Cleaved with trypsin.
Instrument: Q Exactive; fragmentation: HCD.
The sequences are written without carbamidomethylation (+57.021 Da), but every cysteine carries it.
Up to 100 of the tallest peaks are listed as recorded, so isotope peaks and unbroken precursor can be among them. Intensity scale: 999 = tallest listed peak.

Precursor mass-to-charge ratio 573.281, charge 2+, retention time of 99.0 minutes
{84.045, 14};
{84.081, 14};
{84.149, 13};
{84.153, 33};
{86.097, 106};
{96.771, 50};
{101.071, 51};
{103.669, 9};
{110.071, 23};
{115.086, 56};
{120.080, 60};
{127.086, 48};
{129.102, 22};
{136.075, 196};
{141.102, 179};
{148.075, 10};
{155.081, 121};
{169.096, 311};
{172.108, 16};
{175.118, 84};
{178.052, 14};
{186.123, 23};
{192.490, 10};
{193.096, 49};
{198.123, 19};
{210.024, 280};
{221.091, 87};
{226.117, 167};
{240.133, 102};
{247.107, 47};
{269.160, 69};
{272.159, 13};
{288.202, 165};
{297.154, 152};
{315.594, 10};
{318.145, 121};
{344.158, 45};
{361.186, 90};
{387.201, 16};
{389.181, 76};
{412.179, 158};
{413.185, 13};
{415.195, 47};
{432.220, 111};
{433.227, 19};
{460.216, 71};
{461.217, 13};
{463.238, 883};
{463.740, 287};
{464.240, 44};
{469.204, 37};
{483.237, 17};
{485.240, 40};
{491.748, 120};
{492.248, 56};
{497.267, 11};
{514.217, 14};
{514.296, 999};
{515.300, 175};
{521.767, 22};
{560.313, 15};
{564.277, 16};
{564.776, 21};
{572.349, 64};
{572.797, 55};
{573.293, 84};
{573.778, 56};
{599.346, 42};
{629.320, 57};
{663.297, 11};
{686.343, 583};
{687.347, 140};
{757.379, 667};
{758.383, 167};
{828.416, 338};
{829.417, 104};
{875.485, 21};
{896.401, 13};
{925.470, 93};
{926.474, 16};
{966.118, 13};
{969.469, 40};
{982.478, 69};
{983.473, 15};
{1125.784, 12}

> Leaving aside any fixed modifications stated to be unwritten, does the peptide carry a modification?
No.

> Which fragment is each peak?
175.118 y1+, 288.202 y2+, 514.296 y4+, 629.320 y5+, 686.343 y6+, 757.379 y7+, 828.416 y8+, 925.470 y9+, 463.238 y9++, 491.748 y10++, 221.091 b2+, 318.145 b3+, 389.181 b4+, 460.216 b5+, 497.267 y4-NH3+, 483.237 y10-NH3++, 193.096 a2+, 361.186 a4+, 432.220 a5+, 564.277 parent-H2O++, 127.086 int(GP-CO), 141.102 int(PA-CO), 155.081 int(GP), 169.096 int(PA), 226.117 int(GPA), 240.133 int(PAA), 297.154 int(GPAA), 412.179 int(PAAGD), 84.045 immonium E-H2O, 86.097 immonium L/I, 136.075 immonium Y, 413.185 int(PAAGD) iso1, 433.227 a5+ iso1, 461.217 b5+ iso1, 463.740 y9++ iso1, 464.240 y9++ iso2, 492.248 y10++ iso1, 515.300 y4+ iso1, 564.776 parent-H2O++ iso1, 687.347 y6+ iso1, 758.383 y7+ iso1, 829.417 y8+ iso1, 926.474 y9+ iso1

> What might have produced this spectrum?
YGPAAGDPELR
How sure: 99%

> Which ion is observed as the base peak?
m/z 514.296 corresponds to y4+, i.e. the last 4 residues (PELR), charge 1+.